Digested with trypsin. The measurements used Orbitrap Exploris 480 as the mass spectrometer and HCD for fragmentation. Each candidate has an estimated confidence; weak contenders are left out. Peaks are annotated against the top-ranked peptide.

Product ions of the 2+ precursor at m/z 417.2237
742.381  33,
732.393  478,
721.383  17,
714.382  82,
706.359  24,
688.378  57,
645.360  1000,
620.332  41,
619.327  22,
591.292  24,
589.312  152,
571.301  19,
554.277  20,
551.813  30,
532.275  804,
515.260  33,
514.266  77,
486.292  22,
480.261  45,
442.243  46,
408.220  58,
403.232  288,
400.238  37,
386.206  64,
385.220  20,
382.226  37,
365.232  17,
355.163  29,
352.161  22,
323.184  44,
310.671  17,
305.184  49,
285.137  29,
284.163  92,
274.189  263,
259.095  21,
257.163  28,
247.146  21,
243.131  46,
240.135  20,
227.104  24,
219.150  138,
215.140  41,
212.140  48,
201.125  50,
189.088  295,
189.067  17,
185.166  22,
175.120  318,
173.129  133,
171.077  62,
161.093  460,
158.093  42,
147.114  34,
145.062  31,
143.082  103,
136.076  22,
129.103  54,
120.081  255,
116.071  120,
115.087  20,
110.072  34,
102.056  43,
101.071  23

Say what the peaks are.
imm(E): 102.056
y1-NH3: 158.093
a2: 161.093
b2-H2O: 171.077
int SL-CO: 173.129
y1: 175.120
b2: 189.088
int SL: 201.125
y2-NH3: 257.163
int EE: 259.095
y2: 274.189
b3-H2O: 284.163
y5^2+: 323.184
y3-H2O: 385.220
y3-NH3: 386.206
y3: 403.232
precursor-H2O^2+: 408.220
y4-H2O: 514.266
y4: 532.275
y5: 645.360
y6-H2O: 714.382
y6: 732.393

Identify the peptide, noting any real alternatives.
* TSLEEVR: 99%